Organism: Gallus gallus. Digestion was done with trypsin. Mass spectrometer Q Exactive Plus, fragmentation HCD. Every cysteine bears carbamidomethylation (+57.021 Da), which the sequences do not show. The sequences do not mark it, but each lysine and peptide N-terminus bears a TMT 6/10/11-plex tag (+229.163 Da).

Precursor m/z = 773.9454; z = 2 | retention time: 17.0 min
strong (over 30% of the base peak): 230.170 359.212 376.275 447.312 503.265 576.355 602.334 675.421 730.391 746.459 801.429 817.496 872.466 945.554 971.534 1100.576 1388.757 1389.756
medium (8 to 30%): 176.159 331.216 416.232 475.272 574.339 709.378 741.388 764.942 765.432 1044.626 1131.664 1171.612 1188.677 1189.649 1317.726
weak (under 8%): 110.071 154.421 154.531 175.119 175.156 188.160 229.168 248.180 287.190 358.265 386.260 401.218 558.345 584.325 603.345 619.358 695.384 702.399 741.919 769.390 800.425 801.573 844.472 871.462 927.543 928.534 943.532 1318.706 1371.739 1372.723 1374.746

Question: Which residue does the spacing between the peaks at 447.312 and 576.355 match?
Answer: The gap equals 129.043 and corresponds to glutamate (E), which has a residue mass of 129.043.

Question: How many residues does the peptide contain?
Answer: 11 residues.

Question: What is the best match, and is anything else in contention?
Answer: EGSVQAAVEAK 0.99

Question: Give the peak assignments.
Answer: 230.170 is cleaved tag, 447.312 is y2, 730.391 is b5, 872.466 is b7, 376.275 is y1, 503.265 is b3, 801.429 is b6, 576.355 is y3, 359.212 is b1, 1100.576 is b9, 817.496 is y6, 746.459 is y5, 602.334 is b4, 971.534 is b8, 675.421 is y4, 945.554 is y7, 1188.677 is y10, 765.432 is precursor-NH3^2, 764.942 is precursor-H2O^2, 574.339 is a4, 1171.612 is b10, 331.216 is a1, 416.232 is b2, 1044.626 is y8, 475.272 is a3, 1131.664 is y9, 702.399 is a5, 928.534 is y7-NH3, 844.472 is a7, 943.532 is a8, 358.265 is y1-H2O, 558.345 is y3-H2O, 927.543 is y7-H2O, 584.325 is b4-H2O